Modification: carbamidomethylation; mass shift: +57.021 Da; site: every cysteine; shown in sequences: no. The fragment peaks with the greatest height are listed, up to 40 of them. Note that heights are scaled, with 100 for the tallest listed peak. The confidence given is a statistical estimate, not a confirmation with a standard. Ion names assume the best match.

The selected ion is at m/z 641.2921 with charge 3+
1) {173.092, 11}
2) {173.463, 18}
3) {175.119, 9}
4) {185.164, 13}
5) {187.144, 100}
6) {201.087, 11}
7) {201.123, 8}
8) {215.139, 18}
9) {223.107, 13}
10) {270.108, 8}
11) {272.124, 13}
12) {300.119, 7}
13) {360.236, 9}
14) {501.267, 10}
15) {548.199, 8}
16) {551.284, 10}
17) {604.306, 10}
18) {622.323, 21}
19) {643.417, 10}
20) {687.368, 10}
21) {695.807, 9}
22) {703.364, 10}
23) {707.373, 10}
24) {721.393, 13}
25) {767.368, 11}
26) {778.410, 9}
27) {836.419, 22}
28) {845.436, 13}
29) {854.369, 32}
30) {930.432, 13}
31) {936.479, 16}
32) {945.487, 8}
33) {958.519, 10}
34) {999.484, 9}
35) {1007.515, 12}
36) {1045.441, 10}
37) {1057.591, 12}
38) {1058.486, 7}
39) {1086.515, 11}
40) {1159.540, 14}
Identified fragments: y3 at 360.236; y5 at 604.306; y6 at 767.368; y7 at 930.432; y8 at 1058.486; y9 at 1159.540; y11++ at 695.807; y14++ at 854.369; b2 at 215.139; a2 at 187.144
Proposed sequence: TISTEACTQYYEDGRK
Est. probability: 99%
Modifications: only the fixed ones
Elemental formula: C80H124N22O31S
Mass error: +1.1 ppm
Share of listed intensity explained: 39%
Cleavages seen: 8 of 15
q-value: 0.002
Precursor neutral mass: 1920.854 Da
Residues the ladder does not order: T1-I2, S3-E5, A6-C7, E12-D13, G14-K16

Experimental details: The proteins underwent trypsin digestion. Recorded with HCD fragmentation (instrument: Orbitrap Fusion).